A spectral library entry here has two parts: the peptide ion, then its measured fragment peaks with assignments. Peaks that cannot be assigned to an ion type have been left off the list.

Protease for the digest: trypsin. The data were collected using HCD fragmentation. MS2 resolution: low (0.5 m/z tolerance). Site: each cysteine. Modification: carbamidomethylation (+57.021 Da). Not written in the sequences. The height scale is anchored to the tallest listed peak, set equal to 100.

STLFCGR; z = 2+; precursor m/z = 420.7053
120.0 [26] = immonium F
157.1 [3] = y1-H2O
158.1 [14] = y1-NH3
161.0 [25] = a2
171.0 [14] = b2-H2O
175.1 [15] = y1
189.1 [16] = b2
215.0 [8] = y2-NH3
232.1 [11] = y2
284.1 [11] = b3-H2O
375.1 [22] = y3-NH3
392.1 [42] = y3
393.1 [7] = y3 isotope
522.1 [9] = y4-NH3
539.2 [100] = y4
540.1 [11] = y4 isotope
652.3 [54] = y5
653.3 [7] = y5 isotope
753.3 [2] = y6
Confidence: high, 99%

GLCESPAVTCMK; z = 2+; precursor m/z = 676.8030
129.1 [9] = y1-H2O
143.1 [49] = a2
147.1 [9] = y1
171.1 [19] = b2
278.1 [16] = y2
331.1 [25] = b3
355.1 [6] = y6++
403.6 [8] = y7++
438.1 [50] = y3
460.1 [5] = b4
529.2 [13] = b5-H2O
539.2 [76] = y4
540.2 [14] = y4 isotope
638.3 [32] = y5
639.4 [8] = y5 isotope
709.3 [18] = y6
788.3 [8] = y7-H2O
806.4 [100] = y7
807.4 [30] = y7 isotope
875.3 [6] = y8-H2O
893.4 [51] = y8
894.4 [22] = y8 isotope
1004.4 [7] = y9-H2O
1022.4 [22] = y9
1023.4 [9] = y9 isotope
1182.4 [13] = y10
Confidence: high, 99%